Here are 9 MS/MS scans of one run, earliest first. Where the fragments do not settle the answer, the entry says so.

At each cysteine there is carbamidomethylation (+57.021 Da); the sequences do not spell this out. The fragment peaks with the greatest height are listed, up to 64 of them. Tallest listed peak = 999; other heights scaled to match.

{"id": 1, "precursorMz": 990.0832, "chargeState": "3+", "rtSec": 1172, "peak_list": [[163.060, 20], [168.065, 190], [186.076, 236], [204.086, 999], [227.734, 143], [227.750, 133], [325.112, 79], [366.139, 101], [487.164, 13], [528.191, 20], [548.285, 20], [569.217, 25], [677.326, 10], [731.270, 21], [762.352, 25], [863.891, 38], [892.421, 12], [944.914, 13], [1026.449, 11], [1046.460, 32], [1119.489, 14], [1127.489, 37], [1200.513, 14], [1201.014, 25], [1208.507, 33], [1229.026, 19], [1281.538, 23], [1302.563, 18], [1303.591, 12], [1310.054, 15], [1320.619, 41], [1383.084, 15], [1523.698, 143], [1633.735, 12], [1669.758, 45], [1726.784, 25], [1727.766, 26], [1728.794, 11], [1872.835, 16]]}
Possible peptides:
1) INNSTNEGMNVK + an N-glycan of composition HexNAc5Hex3Fuc1 (+1647.613 Da) (site open), 90%
Annotation: 204.086: ox HexNAc, 186.076: ox HexNAc-H2O, 168.065: ox HexNAc-2H2O, 1523.698: Y1, 366.139: ox HexHexNAc, 1669.758: Y1+Fuc, 1320.619: Y0, 863.891: Y2 2+, 762.352: Y1 2+, 1726.784: Y2, 548.285: y5, 528.191: ox Hex2HexNAc, 1872.835: Y2+Fuc, 944.914: Y3 2+, 892.421: y8, 677.326: y6

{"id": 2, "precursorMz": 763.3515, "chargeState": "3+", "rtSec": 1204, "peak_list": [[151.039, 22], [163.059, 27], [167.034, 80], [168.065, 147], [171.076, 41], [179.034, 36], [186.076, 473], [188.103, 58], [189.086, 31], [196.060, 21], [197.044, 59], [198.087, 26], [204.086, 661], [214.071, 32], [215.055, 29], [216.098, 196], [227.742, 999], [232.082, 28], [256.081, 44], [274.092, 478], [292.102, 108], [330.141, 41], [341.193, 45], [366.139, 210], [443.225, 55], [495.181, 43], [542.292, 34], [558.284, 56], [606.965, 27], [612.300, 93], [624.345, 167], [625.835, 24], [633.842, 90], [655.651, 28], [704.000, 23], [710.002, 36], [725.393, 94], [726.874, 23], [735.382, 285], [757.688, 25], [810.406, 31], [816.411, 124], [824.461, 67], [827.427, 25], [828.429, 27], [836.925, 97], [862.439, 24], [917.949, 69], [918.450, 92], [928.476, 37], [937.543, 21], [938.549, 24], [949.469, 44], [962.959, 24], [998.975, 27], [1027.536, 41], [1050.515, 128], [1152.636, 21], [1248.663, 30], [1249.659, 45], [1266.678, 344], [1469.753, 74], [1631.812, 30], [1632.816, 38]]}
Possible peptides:
1) NTNLVTPSVGHK and O-linked sugar of composition HexNAc2Hex2NeuAc1 (+1021.360 Da), position not fixed by the fragments, 90%
Annotation: 204.086: ox HexNAc, 274.092: ox NeuAc-H2O, 186.076: ox HexNAc-H2O, 1266.678: Y0, 735.382: Y1 2+, 366.139: ox HexHexNAc, 216.098: b2, 624.345: y6, 168.065: ox HexNAc-2H2O, 292.102: ox NeuAc, 725.393: y7, 633.842: Y0 2+, 1469.753: Y1, 824.461: y8, 188.103: a2, 443.225: b4, 341.193: y3, 330.141: b3, 542.292: b5, 810.406: b8-NH3, 198.087: b2-H2O, 827.427: b8, 938.549: y9 isotope, 1152.636: y11, 937.543: y9

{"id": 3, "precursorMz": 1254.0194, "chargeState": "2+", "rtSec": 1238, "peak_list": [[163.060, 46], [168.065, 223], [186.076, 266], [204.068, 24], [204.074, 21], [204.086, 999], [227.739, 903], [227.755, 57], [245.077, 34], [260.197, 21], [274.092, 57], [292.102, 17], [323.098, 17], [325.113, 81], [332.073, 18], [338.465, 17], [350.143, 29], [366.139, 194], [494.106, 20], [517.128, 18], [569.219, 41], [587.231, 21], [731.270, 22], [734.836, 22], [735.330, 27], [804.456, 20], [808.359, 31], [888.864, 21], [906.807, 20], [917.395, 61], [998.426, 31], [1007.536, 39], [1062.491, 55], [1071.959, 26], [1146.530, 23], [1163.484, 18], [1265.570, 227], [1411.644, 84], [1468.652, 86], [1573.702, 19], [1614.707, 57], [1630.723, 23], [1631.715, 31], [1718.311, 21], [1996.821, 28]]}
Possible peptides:
1) DEVNETDLK with an N-glycan of about 1445 Da, composition not settled, 90%
Annotation: 204.086: ox HexNAc, 186.076: ox HexNAc-H2O, 1265.570: Y1, 168.065: ox HexNAc-2H2O, 366.139: ox HexHexNAc, 1468.652: Y2, 1411.644: Y1+Fuc, 1614.707: Y2+Fuc, 1062.491: Y0, 569.219: b5-H2O, 245.077: b2, 1631.715: Y3 isotope, 1630.723: Y3, 734.836: Y2 2+, 587.231: b5, 260.197: y2

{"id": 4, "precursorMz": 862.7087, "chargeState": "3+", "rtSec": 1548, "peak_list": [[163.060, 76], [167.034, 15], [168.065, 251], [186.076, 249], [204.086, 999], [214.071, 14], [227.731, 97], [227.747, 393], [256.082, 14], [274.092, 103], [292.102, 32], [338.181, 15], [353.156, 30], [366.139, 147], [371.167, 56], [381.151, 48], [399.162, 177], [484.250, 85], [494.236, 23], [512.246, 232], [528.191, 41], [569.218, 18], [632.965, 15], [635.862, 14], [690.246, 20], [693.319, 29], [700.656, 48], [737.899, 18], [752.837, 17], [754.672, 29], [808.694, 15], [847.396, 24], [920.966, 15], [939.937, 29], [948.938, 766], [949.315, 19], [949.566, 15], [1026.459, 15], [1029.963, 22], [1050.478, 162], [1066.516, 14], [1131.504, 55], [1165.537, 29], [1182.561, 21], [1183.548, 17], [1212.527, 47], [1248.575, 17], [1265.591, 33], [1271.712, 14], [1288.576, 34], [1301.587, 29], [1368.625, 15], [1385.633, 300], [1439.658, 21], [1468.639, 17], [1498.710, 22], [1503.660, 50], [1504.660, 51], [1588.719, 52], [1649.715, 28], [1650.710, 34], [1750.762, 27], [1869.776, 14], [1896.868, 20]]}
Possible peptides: unassigned

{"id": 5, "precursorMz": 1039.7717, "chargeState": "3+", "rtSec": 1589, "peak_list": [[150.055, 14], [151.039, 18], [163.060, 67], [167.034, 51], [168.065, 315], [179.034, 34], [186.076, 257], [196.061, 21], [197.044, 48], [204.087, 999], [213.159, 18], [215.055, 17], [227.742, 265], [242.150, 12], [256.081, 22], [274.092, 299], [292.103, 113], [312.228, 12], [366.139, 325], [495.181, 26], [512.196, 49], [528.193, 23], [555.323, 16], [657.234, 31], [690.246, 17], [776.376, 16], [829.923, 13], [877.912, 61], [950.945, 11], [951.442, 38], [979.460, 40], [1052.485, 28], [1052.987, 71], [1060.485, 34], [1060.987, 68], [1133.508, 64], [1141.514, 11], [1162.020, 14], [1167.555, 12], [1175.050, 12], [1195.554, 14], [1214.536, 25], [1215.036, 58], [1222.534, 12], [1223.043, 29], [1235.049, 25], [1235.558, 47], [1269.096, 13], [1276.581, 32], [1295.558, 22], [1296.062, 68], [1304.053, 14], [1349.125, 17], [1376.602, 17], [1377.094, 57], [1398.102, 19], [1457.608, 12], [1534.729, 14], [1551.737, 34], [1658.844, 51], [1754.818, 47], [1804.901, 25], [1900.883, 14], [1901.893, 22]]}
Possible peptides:
1) IQDFNYTDHTLGK with an N-glycan of about 1566 Da, composition not settled, 90%
Annotation: 204.087: ox HexNAc, 366.139: ox HexHexNAc, 168.065: ox HexNAc-2H2O, 186.076: ox HexNAc-H2O, 1060.987: Y3 2+ isotope, 877.912: Y1 2+, 512.196: ox HexHexNAcFuc, 1754.818: Y1, 979.460: Y2 2+, 1551.737: Y0, 1060.485: Y3 2+, 1223.043: Y5 2+ isotope, 1052.485: Y2+Fuc 2+, 528.193: ox Hex2HexNAc, 1901.893: Y1+Fuc isotope, 776.376: Y0 2+, 555.323: y5, 1195.554: y10, 1900.883: Y1+Fuc, 242.150: b2, 1222.534: Y5 2+, 1141.514: Y4 2+, 950.945: Y1+Fuc 2+

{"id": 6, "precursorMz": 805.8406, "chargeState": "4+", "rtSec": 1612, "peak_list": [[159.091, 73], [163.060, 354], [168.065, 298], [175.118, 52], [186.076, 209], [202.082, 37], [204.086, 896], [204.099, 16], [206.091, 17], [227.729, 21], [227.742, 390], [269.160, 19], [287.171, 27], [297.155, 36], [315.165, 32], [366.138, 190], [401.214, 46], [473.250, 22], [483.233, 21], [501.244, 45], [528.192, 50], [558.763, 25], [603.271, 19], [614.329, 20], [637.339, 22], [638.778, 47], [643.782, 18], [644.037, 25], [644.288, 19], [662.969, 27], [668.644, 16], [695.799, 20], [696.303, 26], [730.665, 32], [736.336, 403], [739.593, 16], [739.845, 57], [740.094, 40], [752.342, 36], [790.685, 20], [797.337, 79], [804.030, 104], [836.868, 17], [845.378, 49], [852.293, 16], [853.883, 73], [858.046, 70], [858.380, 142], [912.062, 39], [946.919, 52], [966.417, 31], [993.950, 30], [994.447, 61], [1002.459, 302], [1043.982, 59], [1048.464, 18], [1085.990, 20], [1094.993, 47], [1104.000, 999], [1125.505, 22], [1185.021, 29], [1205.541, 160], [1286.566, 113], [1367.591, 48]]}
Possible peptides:
1) GGSLWLN(HexNAc2Hex5)CSTNCPRPER, 90%
Annotation: 1104.000: Y1 2+, 204.086: ox HexNAc, 736.336: Y1 3+, 1002.459: Y0 2+, 168.065: ox HexNAc-2H2O, 186.076: ox HexNAc-H2O, 366.138: ox HexHexNAc, 1205.541: Y2 2+, 858.380: Y3 3+ isotope, 1286.566: Y3 2+, 804.030: Y2 3+, 159.091: Imm-W, 858.046: Y3 3+, 175.118: y1, 528.192: ox Hex2HexNAc, 845.378: y13 2+, 1367.591: Y4 2+, 638.778: y10 2+, 401.214: y3, 501.244: b5, 912.062: Y4 3+, 202.082: b3, 297.155: b4-H2O, 752.342: y12 2+, 315.165: b4, 287.171: a4, 696.303: y11 2+ isotope, 644.037: Y3 4+ isotope, 558.763: y9 2+, 473.250: a5, 637.339: y5-NH3, 483.233: b5-H2O, 695.799: y11 2+, 614.329: b6, 644.288: Y3 4+ 2nd isotope, 603.271: Y2 4+, 643.782: Y3 4+, 836.868: y13-NH3 2+, 668.644: Y0 3+

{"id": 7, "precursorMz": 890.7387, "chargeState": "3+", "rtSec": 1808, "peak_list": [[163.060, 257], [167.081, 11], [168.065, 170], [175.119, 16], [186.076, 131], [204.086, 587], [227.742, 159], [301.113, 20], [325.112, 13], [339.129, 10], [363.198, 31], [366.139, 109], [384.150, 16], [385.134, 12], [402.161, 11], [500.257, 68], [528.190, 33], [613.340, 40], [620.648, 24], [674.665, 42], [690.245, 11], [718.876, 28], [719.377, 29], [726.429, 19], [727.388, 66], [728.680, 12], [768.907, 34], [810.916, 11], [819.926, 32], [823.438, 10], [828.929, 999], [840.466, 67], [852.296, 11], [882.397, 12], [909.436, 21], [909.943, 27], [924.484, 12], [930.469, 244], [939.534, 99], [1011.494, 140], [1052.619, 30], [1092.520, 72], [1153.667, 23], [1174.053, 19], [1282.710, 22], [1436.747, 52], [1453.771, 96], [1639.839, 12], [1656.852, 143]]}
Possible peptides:
1) GN(HexNAc2Hex5)ETIVNLIHSTR, 90%
Annotation: 828.929: Y1 2+, 204.086: ox HexNAc, 930.469: Y2 2+, 168.065: ox HexNAc-2H2O, 1656.852: Y1, 1011.494: Y3 2+, 186.076: ox HexNAc-H2O, 366.139: ox HexHexNAc, 939.534: y8, 1453.771: Y0, 1092.520: Y4 2+, 500.257: y4, 840.466: y7, 727.388: Y0 2+, 674.665: Y3 3+, 613.340: y5, 528.190: ox Hex2HexNAc, 363.198: y3, 1052.619: y9, 620.648: Y2 3+, 1153.667: y10, 1282.710: y11, 301.113: b3, 726.429: y6, 175.119: y1, 384.150: b4-H2O, 728.680: Y4 3+, 385.134: b4-NH3, 402.161: b4

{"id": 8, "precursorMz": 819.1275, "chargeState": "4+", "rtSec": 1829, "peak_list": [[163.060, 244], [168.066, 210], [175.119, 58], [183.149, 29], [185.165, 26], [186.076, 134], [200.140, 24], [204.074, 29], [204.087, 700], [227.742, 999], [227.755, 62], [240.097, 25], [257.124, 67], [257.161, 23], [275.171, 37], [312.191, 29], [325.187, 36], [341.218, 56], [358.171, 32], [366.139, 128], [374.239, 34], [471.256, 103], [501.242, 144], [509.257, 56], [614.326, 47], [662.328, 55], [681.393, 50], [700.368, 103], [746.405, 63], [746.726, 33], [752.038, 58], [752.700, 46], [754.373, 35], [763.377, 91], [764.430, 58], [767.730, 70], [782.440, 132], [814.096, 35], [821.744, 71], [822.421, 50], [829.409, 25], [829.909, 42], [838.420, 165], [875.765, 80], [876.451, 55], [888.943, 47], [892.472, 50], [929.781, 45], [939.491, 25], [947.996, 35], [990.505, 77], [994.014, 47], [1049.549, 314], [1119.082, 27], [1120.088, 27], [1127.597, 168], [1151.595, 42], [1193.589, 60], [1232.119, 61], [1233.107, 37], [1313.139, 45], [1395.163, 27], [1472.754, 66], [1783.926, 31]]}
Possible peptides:
1) LVQVGIYN(HexNAc2Hex6)GTHVIPNDR, 90%
Annotation: 204.087: ox HexNAc, 1049.549: Y1 2+, 168.066: ox HexNAc-2H2O, 501.242: y4, 186.076: ox HexNAc-H2O, 366.139: ox HexHexNAc, 875.765: Y4 3+, 990.505: y9-H2O, 821.744: Y3 3+, 767.730: Y2 3+, 1232.119: Y3 2+, 175.119: y1, 341.218: b3, 614.326: y5, 929.781: Y5 3+, 1313.139: Y4 2+, 325.187: internal IPN, 947.996: Y0 2+, 185.165: a2

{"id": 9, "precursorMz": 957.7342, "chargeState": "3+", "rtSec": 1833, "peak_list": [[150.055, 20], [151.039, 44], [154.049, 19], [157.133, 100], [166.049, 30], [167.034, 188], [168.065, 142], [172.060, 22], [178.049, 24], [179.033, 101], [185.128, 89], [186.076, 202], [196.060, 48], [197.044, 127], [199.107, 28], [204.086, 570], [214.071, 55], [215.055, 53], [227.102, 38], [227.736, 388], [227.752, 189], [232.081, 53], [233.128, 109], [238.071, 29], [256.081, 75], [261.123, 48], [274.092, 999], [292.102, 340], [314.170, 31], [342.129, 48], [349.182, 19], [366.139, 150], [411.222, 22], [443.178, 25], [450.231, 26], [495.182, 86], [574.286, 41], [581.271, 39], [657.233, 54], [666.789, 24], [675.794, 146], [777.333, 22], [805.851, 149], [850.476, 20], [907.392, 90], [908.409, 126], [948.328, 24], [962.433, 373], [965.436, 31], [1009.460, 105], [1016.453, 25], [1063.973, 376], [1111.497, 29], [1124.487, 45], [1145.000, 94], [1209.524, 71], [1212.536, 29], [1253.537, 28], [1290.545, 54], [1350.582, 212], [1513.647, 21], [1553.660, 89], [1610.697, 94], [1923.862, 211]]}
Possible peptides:
1) ALEPYPEDTPTEMTSSR, carrying O-linked sugar of composition HexNAc1Hex1NeuAc2 (+947.323 Da) at an undetermined site, 90%
Annotation: 274.092: ox NeuAc-H2O, 204.086: ox HexNAc, 1063.973: Y1 2+, 962.433: Y0 2+, 292.102: ox NeuAc, 1350.582: y12, 1923.862: Y0, 186.076: ox HexNAc-H2O, 366.139: ox HexHexNAc, 805.851: y14 2+, 675.794: y12 2+, 168.065: ox HexNAc-2H2O, 908.409: y8, 233.128: internal PY-CO, 1009.460: y9, 157.133: a2, 1610.697: y14, 185.128: b2, 657.233: ox HexHexNAcNeuAc, 261.123: internal PY, 342.129: internal PED, 1124.487: y10, 574.286: b5, 581.271: y5, 227.102: internal EP, 314.170: b3, 1253.537: y11, 199.107: internal TP, 450.231: y4, 443.178: internal PEDT, 1016.453: b9, 666.789: y12-H2O 2+, 411.222: b4, 1513.647: y13, 349.182: y3

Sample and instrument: Proteins were proteolysed with trypsin. Fragmented by HCD.